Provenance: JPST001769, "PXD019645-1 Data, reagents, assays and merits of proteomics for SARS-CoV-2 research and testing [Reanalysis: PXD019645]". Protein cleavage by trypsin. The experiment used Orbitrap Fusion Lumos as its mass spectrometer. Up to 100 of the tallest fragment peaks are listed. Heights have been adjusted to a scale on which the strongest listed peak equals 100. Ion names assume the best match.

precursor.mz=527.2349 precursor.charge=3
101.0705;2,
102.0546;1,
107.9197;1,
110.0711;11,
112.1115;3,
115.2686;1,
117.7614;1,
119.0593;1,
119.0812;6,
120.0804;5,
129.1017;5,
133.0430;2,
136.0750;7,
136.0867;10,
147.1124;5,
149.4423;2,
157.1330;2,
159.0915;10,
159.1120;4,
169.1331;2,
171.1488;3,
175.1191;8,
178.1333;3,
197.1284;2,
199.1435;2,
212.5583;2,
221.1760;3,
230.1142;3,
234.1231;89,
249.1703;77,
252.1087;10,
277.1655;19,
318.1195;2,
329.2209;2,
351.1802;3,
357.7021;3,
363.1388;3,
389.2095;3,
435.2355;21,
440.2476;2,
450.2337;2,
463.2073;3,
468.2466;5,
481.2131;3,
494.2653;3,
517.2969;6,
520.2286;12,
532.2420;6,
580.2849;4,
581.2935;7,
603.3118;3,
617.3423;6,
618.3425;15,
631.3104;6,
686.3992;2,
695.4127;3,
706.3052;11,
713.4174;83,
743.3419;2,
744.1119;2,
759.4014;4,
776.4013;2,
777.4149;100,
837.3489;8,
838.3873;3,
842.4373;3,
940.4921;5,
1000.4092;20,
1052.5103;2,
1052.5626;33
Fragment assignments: 175.1191: y1 +R, 463.2073: y3 +QC(cam), 520.2286: y4 +G, 706.3052: y5 +W, 837.3489: y6 +M, 1000.4092: y7 +Y, 230.1142: b2 +TQ, 481.2131: b5 +GGH, 580.2849: b6 +V, 743.3419: b7 +Y, 318.1195: y2-NH3, 252.1087: y4-NH3 2+, 101.0705: imm. Q, 110.0711: imm. H, 133.0430: imm. C(cam), 136.0750: imm. Y, 159.0915: imm. W
Matches:
- TQGGHVYMWGQC(cam)R, probability 0.99
Chemical formula: C67H98N22O19S2 | Theoretical neutral mass: 1578.6820 Da | Precursor error: +0.5 ppm | Matched intensity: 17% | Bond coverage: 8 of 12 | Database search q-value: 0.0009